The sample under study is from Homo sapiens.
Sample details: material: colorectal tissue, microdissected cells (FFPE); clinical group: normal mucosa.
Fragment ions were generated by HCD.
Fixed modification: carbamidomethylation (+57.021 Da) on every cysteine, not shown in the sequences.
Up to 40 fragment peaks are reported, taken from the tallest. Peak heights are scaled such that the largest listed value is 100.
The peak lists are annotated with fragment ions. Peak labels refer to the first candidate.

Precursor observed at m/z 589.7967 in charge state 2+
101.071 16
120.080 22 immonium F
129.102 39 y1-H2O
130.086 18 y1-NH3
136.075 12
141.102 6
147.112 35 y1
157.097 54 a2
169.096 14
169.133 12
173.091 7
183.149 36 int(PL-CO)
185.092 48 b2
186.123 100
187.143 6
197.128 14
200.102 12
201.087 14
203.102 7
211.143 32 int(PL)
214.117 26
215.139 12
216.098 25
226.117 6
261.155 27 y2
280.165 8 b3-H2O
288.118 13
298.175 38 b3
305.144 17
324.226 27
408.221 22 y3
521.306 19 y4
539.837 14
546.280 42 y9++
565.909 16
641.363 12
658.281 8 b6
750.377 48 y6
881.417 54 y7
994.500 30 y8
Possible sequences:
#1 SPLMNDIFNK | firm
Modified residues: none
Chemical formula: C52H83N13O16S
Monoisotopic mass: 1177.5801 Da
Precursor mass error: -1.1 ppm
Species: Homo sapiens
Observed mass: 1177.579 Da
Order taken from the database: N5-D6